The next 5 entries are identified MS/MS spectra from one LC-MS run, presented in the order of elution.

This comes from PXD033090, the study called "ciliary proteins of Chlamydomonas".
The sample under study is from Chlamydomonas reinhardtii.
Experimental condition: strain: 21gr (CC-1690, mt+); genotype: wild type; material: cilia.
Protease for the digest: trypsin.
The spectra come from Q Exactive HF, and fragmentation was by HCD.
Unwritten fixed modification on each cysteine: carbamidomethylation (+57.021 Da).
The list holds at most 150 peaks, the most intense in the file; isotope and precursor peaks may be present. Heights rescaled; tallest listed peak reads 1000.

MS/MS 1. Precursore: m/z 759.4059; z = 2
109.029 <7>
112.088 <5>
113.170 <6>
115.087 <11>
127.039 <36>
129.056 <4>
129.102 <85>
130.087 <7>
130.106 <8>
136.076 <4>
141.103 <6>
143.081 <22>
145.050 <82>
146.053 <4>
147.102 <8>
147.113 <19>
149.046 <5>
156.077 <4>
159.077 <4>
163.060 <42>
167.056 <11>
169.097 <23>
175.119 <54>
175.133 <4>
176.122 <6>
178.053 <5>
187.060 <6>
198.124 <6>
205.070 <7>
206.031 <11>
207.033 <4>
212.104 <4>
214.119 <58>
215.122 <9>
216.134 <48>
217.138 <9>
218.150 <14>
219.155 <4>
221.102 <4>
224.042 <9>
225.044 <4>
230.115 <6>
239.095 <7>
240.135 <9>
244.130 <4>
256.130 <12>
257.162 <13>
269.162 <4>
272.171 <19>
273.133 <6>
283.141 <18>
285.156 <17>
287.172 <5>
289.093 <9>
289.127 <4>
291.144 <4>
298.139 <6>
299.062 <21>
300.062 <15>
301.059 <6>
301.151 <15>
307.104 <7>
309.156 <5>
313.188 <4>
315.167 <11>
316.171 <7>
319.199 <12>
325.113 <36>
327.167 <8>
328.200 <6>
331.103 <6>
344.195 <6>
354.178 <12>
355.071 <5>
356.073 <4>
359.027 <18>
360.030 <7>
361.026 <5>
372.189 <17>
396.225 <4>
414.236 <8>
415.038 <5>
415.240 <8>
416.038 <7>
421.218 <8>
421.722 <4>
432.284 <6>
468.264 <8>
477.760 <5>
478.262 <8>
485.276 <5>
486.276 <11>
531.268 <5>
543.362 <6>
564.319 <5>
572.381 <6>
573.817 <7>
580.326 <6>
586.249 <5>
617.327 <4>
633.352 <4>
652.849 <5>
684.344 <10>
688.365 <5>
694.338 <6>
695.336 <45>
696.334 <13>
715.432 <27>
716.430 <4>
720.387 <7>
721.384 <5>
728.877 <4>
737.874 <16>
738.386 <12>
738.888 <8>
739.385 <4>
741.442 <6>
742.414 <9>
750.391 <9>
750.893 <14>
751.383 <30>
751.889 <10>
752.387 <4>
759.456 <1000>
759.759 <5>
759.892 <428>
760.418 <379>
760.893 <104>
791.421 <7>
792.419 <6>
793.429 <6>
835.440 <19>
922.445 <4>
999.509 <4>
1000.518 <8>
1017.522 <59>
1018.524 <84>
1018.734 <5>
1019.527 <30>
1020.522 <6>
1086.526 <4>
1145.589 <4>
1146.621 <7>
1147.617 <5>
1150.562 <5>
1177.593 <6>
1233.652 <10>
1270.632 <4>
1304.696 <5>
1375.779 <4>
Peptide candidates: {"AAAASKPEASGGSLTAK isolated at M+1": 0.99}
Assigned peaks:
mz,ion
115.087,a2
129.102,y1-18
130.087,y1-17
130.106,y1-18 13C
143.081,b2
147.113,y1
214.119,b3
215.122,b3 13C
218.150,y2
219.155,y2 13C
257.162,a4
285.156,b4
319.199,y3
344.195,a5
354.178,b5-18
372.189,b5
432.284,y4
633.352,y7
720.387,y8
721.384,y8 13C
750.391,prec-17^2
750.893,prec-17^2 13C
791.421,y9
792.419,y9 13C
793.429,y9 13C2
999.509,y11-18
1000.518,y11-18 13C
1017.522,y11
1018.524,y11 13C
1019.527,y11 13C2
1020.522,y11 13C3

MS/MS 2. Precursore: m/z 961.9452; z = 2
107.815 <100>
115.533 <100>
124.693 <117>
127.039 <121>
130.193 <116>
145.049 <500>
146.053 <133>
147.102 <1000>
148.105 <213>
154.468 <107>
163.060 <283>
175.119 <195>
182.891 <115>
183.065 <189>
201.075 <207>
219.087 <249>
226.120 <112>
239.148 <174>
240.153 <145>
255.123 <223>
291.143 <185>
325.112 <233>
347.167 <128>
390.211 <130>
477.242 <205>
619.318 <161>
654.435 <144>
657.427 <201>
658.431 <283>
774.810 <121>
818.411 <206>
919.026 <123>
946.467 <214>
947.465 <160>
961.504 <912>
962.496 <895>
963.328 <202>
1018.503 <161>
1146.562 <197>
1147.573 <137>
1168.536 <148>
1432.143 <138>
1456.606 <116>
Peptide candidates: {"VSGMGSGSGGGAAQGAAAASSAGR isolated at M+1": 0.90}
Assigned peaks:
mz,ion
175.119,y1
226.120,b3-18
390.211,y4
477.242,y5
619.318,y7
818.411,y10
946.467,y11
947.465,y11 13C

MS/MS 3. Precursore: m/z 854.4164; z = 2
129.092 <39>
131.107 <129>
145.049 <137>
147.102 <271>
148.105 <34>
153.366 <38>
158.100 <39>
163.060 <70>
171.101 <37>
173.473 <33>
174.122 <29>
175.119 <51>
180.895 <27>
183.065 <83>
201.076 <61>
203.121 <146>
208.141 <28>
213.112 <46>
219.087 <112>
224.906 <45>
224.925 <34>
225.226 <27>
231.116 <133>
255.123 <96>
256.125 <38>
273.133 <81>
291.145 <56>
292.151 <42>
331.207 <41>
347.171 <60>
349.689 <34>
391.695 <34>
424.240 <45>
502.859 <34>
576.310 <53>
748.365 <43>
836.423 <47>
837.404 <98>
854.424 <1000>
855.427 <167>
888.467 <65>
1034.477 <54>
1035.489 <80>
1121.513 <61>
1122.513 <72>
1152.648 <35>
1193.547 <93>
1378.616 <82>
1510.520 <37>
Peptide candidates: {"MVVGQASGQTGDSASGVR isolated at M+1": 0.85}
Assigned peaks:
mz,ion
175.119,y1
203.121,a2
231.116,b2
331.207,y3
576.310,y6
748.365,y8
1034.477,y11
1035.489,y11 13C
1121.513,y12
1122.513,y12 13C

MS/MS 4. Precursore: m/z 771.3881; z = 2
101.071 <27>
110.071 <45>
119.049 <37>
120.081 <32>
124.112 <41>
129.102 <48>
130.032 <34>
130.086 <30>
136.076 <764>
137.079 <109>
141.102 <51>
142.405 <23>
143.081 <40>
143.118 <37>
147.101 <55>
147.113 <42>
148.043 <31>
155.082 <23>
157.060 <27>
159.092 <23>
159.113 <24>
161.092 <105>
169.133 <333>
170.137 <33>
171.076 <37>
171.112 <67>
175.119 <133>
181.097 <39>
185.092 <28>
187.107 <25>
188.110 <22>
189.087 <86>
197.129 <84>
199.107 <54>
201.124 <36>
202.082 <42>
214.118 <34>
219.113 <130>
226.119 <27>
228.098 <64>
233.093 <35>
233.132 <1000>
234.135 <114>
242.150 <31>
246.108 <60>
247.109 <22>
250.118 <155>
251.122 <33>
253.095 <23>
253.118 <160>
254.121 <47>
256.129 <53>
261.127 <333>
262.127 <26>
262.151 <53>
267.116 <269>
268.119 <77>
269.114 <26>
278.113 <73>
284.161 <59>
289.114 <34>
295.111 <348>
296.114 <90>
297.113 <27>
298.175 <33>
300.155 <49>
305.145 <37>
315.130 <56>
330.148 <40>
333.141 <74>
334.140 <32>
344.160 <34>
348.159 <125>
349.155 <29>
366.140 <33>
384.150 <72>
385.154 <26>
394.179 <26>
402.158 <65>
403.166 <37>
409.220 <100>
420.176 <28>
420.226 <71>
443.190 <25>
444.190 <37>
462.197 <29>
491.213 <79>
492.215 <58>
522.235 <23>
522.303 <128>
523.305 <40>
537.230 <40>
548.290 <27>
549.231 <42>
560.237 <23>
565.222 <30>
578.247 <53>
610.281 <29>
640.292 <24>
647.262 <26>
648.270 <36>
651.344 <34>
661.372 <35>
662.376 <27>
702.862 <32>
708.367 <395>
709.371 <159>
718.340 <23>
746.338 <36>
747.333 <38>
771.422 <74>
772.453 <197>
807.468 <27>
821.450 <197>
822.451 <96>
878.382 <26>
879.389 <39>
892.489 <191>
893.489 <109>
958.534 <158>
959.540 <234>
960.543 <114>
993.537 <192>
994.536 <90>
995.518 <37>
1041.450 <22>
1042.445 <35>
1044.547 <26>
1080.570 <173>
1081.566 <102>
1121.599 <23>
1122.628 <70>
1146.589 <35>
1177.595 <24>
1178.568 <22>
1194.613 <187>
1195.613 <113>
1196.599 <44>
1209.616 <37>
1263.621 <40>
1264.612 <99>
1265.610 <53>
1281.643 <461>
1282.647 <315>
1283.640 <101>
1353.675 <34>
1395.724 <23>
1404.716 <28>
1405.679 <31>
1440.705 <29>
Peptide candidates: {"M[+15.9949]ISNSTAIGEIFSR": 0.99}
Assigned peaks:
mz,ion
120.081,F immonium
143.118,int. IG-28
161.092,int. ST-28
171.076,int. ST-18
171.112,int. IG
175.119,y1
189.087,int. ST
197.129,b2-64
201.124,int. IS
202.082,int. SN
233.132,a2
234.135,a2 13C
242.150,int. AIG
261.127,b2
262.151,y2
284.161,b3-64
289.114,int. SNS
300.155,int. IGE
330.148,b3-18
348.159,b3
409.220,y3
444.190,b4-18
462.197,b4
522.303,y4
523.305,y4 13C
549.231,b5
651.344,y5
708.367,y6
709.371,y6 13C
821.450,y7
822.451,y7 13C
892.489,y8
893.489,y8 13C
993.537,y9
994.536,y9 13C
1080.570,y10
1081.566,y10 13C
1177.595,y11-17
1194.613,y11
1195.613,y11 13C
1264.612,y12-17
1265.610,y12-17 13C
1281.643,y12
1282.647,y12 13C
1283.640,y12 13C2

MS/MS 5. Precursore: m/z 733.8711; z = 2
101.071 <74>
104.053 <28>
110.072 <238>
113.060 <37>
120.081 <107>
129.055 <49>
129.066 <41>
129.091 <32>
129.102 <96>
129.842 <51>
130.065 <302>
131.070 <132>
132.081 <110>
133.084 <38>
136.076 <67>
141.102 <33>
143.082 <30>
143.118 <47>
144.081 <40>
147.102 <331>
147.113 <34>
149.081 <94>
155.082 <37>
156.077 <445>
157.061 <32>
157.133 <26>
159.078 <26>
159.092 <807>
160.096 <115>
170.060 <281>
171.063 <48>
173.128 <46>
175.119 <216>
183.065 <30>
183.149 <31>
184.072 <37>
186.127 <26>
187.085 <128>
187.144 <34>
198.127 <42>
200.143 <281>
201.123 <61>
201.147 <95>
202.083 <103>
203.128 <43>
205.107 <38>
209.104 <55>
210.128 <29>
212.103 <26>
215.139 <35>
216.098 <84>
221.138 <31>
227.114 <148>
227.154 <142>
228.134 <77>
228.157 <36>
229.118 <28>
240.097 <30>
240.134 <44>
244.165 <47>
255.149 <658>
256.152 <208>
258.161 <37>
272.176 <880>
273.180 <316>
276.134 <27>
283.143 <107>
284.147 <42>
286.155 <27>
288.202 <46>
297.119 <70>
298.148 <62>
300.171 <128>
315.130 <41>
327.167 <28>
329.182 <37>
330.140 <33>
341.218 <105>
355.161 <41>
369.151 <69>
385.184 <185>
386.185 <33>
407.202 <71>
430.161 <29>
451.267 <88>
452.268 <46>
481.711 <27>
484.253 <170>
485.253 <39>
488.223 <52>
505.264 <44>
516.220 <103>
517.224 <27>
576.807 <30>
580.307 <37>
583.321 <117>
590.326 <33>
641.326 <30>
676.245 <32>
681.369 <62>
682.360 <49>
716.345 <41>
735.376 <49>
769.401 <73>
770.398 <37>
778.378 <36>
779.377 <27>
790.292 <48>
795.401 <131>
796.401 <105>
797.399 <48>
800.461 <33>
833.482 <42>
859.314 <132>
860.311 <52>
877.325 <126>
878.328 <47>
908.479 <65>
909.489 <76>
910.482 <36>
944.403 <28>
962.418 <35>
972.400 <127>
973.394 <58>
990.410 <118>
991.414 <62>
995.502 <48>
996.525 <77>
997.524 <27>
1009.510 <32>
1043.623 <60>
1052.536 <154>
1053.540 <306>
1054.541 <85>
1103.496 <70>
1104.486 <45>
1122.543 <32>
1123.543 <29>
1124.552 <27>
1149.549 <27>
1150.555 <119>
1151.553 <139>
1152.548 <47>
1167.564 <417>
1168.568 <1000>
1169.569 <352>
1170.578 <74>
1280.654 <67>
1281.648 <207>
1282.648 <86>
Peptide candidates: {"WLN[+0.9840]GSLNTEYLR": 0.90}
Assigned peaks:
mz,ion
136.076,Y immonium
159.092,W immonium
160.096,W immonium 13C
175.119,y1
272.176,a2
273.180,a2 13C
288.202,y2
300.171,b2
329.182,int. LNT
451.267,y3
452.268,y3 13C
580.307,y4
778.378,y6-17
779.377,y6-17 13C
795.401,y6
796.401,y6 13C
797.399,y6 13C2
908.479,y7
1052.536,y9
1149.549,y10-18
1167.564,y10
1280.654,y11